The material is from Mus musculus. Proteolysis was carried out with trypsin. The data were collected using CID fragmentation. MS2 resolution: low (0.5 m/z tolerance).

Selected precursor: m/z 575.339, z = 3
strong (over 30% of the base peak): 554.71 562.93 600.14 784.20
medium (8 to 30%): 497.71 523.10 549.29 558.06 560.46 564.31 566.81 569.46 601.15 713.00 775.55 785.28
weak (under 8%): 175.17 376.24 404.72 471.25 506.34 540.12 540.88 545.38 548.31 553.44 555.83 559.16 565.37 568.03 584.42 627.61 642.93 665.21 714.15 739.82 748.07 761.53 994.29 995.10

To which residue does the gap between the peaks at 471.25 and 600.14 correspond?
That is a gap of 128.89, so it matches glutamate (E) (residue mass 129.04).

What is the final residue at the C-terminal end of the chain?
Arginine, i.e. R.

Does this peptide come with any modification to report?
Yes. To be listed: a TMT 6/10/11-plex tag on the N-terminus.

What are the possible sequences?
[+229.1629]-AGLELPLSRPQSAR - 0.99

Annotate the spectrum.
471.25 b3 | 506.34 y9 2+ | 540.12 y5-H2O | 558.06 y5 | 559.16 y5 13C | 562.93 y10 2+ | 569.46 parent-H2O 3+ | 600.14 b4 | 601.15 b4 13C | 739.82 b12 2+ | 775.55 b13 2+ | 784.20 y7-NH3 | 785.28 y7-NH3 13C